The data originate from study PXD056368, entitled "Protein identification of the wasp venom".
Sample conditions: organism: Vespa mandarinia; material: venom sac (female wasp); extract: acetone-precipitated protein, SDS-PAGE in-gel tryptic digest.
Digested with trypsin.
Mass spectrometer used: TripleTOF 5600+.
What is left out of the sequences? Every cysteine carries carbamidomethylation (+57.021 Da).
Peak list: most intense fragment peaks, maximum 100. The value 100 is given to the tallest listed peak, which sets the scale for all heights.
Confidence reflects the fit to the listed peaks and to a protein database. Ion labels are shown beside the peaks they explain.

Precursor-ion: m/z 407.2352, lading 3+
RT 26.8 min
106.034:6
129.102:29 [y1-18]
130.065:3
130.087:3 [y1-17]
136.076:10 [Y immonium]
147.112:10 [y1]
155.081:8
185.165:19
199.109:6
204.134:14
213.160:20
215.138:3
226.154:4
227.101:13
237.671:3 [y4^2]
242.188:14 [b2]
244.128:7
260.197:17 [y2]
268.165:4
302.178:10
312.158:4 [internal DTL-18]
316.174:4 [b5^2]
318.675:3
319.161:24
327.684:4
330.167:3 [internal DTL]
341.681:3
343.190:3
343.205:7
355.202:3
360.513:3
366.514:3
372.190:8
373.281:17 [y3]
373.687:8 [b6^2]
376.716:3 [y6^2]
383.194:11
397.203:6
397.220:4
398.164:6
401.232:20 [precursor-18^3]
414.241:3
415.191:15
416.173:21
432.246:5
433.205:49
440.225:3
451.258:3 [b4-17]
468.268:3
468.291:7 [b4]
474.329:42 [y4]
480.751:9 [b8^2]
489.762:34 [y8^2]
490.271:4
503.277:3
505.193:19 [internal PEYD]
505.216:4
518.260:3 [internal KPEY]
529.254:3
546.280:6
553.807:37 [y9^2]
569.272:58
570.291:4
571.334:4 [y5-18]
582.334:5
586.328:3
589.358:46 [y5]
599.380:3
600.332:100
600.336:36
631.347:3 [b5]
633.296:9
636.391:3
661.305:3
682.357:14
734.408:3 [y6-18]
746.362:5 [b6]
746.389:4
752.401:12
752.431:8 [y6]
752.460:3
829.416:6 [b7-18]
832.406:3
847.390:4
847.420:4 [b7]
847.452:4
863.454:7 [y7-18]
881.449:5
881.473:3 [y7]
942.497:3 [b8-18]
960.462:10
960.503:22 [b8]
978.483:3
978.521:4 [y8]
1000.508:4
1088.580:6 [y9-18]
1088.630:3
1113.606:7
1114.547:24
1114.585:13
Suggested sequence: LKPEYDTLLK (99%)
Modifications: none
Elemental formula: C57H94N12O17
Precursor error: -1.8 ppm
Share of listed intensity explained: 39%
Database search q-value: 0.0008